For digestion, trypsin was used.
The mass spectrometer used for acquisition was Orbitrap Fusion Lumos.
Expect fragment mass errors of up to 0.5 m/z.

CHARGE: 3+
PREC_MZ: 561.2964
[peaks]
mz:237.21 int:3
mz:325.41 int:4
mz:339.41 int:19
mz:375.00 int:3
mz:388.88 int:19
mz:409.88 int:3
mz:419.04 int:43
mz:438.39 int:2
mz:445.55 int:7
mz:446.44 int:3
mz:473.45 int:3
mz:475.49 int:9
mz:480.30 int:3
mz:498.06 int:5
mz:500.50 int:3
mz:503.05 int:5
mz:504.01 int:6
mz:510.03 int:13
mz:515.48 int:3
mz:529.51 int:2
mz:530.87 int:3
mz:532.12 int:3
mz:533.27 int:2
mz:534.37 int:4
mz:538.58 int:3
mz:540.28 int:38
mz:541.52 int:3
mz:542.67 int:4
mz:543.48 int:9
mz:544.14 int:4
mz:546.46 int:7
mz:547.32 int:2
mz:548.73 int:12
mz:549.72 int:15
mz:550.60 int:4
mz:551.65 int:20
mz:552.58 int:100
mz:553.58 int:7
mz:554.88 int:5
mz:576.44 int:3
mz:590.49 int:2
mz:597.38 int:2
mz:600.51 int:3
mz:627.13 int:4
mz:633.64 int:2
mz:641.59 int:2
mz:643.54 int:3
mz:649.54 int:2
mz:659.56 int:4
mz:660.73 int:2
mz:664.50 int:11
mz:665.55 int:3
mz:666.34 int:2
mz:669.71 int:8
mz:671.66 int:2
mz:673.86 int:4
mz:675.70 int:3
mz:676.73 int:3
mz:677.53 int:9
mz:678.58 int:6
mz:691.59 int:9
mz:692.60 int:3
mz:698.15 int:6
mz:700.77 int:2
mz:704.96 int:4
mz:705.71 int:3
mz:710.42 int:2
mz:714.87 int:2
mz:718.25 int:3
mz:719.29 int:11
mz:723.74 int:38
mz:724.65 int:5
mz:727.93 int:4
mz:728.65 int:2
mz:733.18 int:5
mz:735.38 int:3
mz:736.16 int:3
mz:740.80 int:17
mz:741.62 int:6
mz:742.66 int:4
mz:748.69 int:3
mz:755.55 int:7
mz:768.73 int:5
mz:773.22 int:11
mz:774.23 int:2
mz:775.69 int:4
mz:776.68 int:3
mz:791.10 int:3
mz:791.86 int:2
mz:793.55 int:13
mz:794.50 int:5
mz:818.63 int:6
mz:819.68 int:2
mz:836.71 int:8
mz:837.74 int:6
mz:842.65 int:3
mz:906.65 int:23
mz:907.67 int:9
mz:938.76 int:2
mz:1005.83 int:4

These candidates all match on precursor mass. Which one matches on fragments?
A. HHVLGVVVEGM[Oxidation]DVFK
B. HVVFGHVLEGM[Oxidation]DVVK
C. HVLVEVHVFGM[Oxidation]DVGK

The peptide is HVVFGHVLEGM[Oxidation]DVVK (B).

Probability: 0.99
Explained peaks: 237.21 b2, 339.41 b6²⁺, 510.03 b9²⁺, 540.28 b5, 664.50 y6, 665.55 y6 iso1, 669.71 b12²⁺, 677.53 b6, 719.29 b13²⁺, 723.74 y13²⁺, 773.22 y14²⁺, 793.55 y7, 794.50 y7 iso1, 906.65 y8, 907.67 y8 iso1